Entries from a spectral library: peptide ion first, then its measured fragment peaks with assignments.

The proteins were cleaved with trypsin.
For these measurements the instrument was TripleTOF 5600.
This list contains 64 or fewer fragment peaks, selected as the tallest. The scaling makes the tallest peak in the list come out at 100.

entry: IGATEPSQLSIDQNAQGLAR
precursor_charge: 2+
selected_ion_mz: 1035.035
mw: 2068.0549
mz_values: [1894.913, 1823.945, 1726.841, 1598.914, 1597.822, 1579.886, 1508.736, 1500.791, 1413.769, 1330.609, 1312.611, 1285.695, 1285.626, 1284.595, 1228.548, 1212.597, 1184.498, 1172.599, 1097.576, 1090.549, 1085.700, 1085.589, 1079.565, 1055.435, 1031.692, 1026.519, 1026.038, 984.486, 972.491, 932.745, 897.456, 880.438, 857.457, 838.978, 799.422, 784.388, 766.382, 741.393, 729.405, 638.305, 626.322, 615.367, 611.289, 609.324, 472.245, 454.230, 436.218, 426.238, 416.262, 398.240, 341.151, 329.081, 325.184, 324.129, 302.122, 296.136, 295.143, 282.143, 246.153, 235.087, 213.090, 212.103, 182.083, 145.049]
intensity_values: [5.6, 4.2, 4.2, 4.2, 100.0, 7.0, 4.2, 11.3, 4.2, 2.8, 2.8, 19.7, 7.1, 2.8, 2.8, 2.8, 2.8, 51.2, 7.0, 2.8, 2.8, 7.8, 7.0, 4.2, 8.4, 11.7, 8.4, 7.0, 35.3, 5.6, 9.9, 5.6, 19.7, 5.6, 11.8, 9.9, 9.9, 7.0, 9.9, 4.2, 7.0, 9.9, 4.2, 4.2, 15.5, 18.3, 9.9, 9.9, 5.6, 4.2, 5.6, 8.4, 5.6, 15.0, 2.8, 2.8, 4.2, 4.2, 4.2, 4.2, 2.8, 2.8, 2.8, 4.2]
assignment: ["b19", "b18", "y16", null, "y15", null, "b15-NH3", "y14", "y13", null, null, "y12", null, null, null, "b12", null, "y11", "b11", null, null, "y10", "b11-H2O", null, null, "precursor-NH3 2+", "precursor-H2O 2+", "b10", "y9", null, "b9", "b9-NH3", "y8", null, "y15 2+", "b8", "b8-H2O", null, "y7", "b7-H2O", null, "y6", null, null, "b5", "b5-H2O", null, "int(PSQL)", "y4", null, null, null, "b4-H2O", null, null, null, null, null, "y2", null, null, null, null, null]
Probability correct: 99%

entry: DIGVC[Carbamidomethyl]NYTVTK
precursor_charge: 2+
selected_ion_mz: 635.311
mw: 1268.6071
mz_values: [1251.606, 1164.579, 1041.500, 1022.465, 984.482, 895.394, 885.413, 868.384, 867.396, 822.341, 794.355, 776.338, 759.318, 725.387, 721.296, 695.279, 678.257, 677.275, 620.248, 611.340, 603.226, 594.236, 592.257, 577.208, 575.230, 549.214, 545.242, 539.193, 522.169, 521.257, 521.182, 504.158, 494.177, 492.749, 460.221, 448.279, 443.212, 438.144, 410.152, 393.122, 385.209, 361.153, 357.215, 347.232, 317.128, 286.141, 278.113, 275.081, 260.107, 258.056, 248.161, 247.097, 230.152, 230.061, 229.120, 201.123, 183.114, 157.098, 156.101, 147.113, 141.103, 133.044, 130.087, 129.103]
intensity_values: [2.5, 3.7, 100.0, 1.8, 10.5, 1.4, 94.4, 2.8, 1.6, 1.8, 1.4, 2.3, 1.3, 14.0, 2.1, 1.7, 1.6, 1.6, 3.4, 8.0, 1.9, 2.4, 1.4, 1.4, 1.4, 1.6, 1.9, 3.2, 1.8, 7.8, 7.6, 4.4, 1.7, 1.7, 2.0, 9.5, 5.4, 6.4, 1.7, 1.6, 9.5, 4.4, 8.0, 5.9, 2.9, 25.7, 2.1, 9.4, 1.5, 2.0, 11.3, 1.6, 2.3, 2.5, 21.5, 48.8, 1.5, 2.2, 3.2, 2.6, 2.1, 3.4, 1.6, 8.1]
assignment: [null, null, "y9", "b9", "y8", null, "y7", "y7-NH3", "y7-H2O", "b7", "a7", null, null, "y6", null, null, null, null, null, "y5", null, null, null, null, null, null, "b5", "int(C[Carbamidomethyl]NYT)", null, "y9 2+", null, null, null, "y8 2+", null, "y4", "y7 2+", "int(C[Carbamidomethyl]NY)", null, null, "b4", null, "a4", "y3", "int(GVC[Carbamidomethyl])", "b3", "int(NY)", "int(C[Carbamidomethyl]N)", "int(VC[Carbamidomethyl])", null, "y2", null, "y2-H2O", null, "b2", "a2", null, "int(GV)", null, "y1", null, "immonium C(cam)", "y1-NH3", "y1-H2O"]
Probability correct: 99%

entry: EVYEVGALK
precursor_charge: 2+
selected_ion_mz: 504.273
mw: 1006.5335
mz_values: [1283.461, 1227.576, 1129.413, 825.352, 816.304, 806.385, 779.430, 776.909, 775.368, 761.434, 761.341, 743.367, 649.272, 633.332, 617.374, 616.360, 598.354, 574.282, 520.231, 487.322, 486.231, 459.284, 390.219, 388.256, 374.173, 357.174, 331.229, 313.229, 293.112, 276.167, 268.125, 265.115, 260.196, 242.144, 229.118, 228.132, 211.110, 201.122, 199.143, 183.114, 157.101, 147.114, 138.089, 136.076, 129.105, 120.083, 119.052, 110.071, 102.054]
intensity_values: [1.1, 1.1, 1.1, 2.2, 2.2, 2.2, 100.0, 2.2, 3.2, 3.2, 2.2, 3.2, 3.2, 4.3, 3.2, 54.0, 17.3, 3.2, 4.8, 59.4, 5.2, 6.5, 10.8, 62.6, 7.6, 10.6, 13.0, 5.5, 36.7, 5.4, 10.8, 30.2, 13.0, 6.5, 10.8, 14.0, 7.6, 49.1, 6.2, 33.2, 9.7, 14.0, 8.6, 83.6, 14.0, 6.5, 6.5, 8.6, 8.6]
assignment: [null, null, null, null, null, null, "y7", null, null, null, null, null, null, null, null, "y6", "y6-H2O", null, null, "y5", null, null, "y7 2+", "y4", "b3-H2O", "int(EVGA)", "y3", null, "int(YE)", null, null, null, "y2", null, "b2", "int(VGA)", "b2-H2O", "a2", null, null, null, "y1", null, "immonium Y", null, null, null, null, "a1"]
Probability correct: 99%

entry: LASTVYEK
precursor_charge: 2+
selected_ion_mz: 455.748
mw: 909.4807
mz_values: [910.485, 807.415, 797.409, 779.384, 761.383, 726.369, 708.359, 690.338, 673.325, 639.336, 633.287, 621.321, 562.250, 544.238, 538.292, 522.269, 451.210, 446.742, 439.218, 423.215, 403.197, 341.181, 313.190, 293.110, 288.157, 276.155, 270.146, 265.118, 258.144, 256.077, 242.112, 240.136, 235.143, 224.101, 200.128, 185.127, 171.075, 157.133, 147.113, 136.075, 130.088, 129.102]
intensity_values: [5.5, 1.3, 42.6, 6.9, 2.6, 100.0, 5.3, 2.3, 2.6, 12.6, 2.6, 2.6, 2.3, 1.9, 11.8, 2.0, 5.8, 6.9, 27.6, 3.3, 4.5, 6.5, 3.6, 5.8, 6.0, 12.4, 17.0, 8.8, 16.4, 4.7, 8.9, 5.6, 5.2, 9.1, 4.0, 14.1, 5.5, 22.4, 8.8, 12.8, 7.8, 10.1]
assignment: ["precursor", null, "y7", "y7-H2O", null, "y6", "y6-H2O", null, null, "y5", null, "y5-H2O", null, null, "y4", null, null, "precursor-H2O 2+", "y3", null, null, null, null, null, "int(STV)", "y2", "int(STV-H2O)", null, "y2-H2O", null, null, null, null, null, null, "b2", null, "a2", "y1", "immonium Y", "y1-NH3", "y1-H2O"]
Probability correct: 99%

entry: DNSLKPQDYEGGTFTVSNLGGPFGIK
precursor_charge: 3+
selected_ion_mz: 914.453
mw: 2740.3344
mz_values: [2741.350, 2723.320, 2595.227, 2425.119, 2066.966, 1653.757, 1552.732, 1552.659, 1491.614, 1406.582, 1405.616, 1387.613, 1337.699, 1336.734, 1319.698, 1304.581, 1247.559, 1223.630, 1195.532, 1190.532, 1189.654, 1110.559, 1092.538, 1088.603, 1078.469, 1063.014, 1061.489, 989.543, 977.435, 972.515, 920.439, 902.508, 898.430, 896.422, 879.388, 867.903, 821.351, 818.386, 803.341, 788.473, 783.385, 745.301, 727.279, 694.308, 675.383, 669.235, 633.261, 618.361, 611.197, 561.339, 558.301, 504.213, 492.222, 430.196, 412.177, 402.203, 341.149, 317.216, 317.111, 299.100, 230.073, 147.111, 129.103, 120.082]
intensity_values: [68.3, 15.5, 8.6, 9.7, 22.2, 7.4, 3.7, 3.0, 2.6, 2.6, 10.4, 7.0, 3.7, 13.8, 2.6, 5.3, 2.6, 2.6, 4.4, 7.4, 35.7, 6.8, 4.5, 24.8, 4.8, 7.8, 14.0, 76.9, 4.5, 8.2, 5.2, 28.4, 6.7, 8.5, 100.0, 11.8, 35.2, 7.4, 28.8, 18.5, 7.4, 11.8, 10.0, 5.5, 92.3, 9.6, 5.9, 36.2, 6.3, 21.4, 6.6, 3.7, 4.4, 9.6, 11.6, 2.6, 4.4, 19.5, 3.7, 8.5, 2.2, 4.4, 5.5, 4.8]
assignment: ["precursor", null, "b25", "b23", "b19", "b15", null, null, null, null, "b13", "b13-H2O", null, "y13", "y13-NH3", "b12", "b11", null, null, "b10", "y12", null, "y21 2+", "y11", null, null, "b9", "y10", "b18 2+", "y10-NH3", "b17 2+", "y9", "b8", null, null, "b16-H2O 2+", null, null, null, "y8", "b7", null, null, "b13-H2O 2+", "y7", null, null, "y6", null, "y5", null, null, null, "b4", "b4-H2O", null, null, "y3", "b3", "b3-H2O", "b2", "y1", "y1-H2O", "immonium F"]
Probability correct: 99%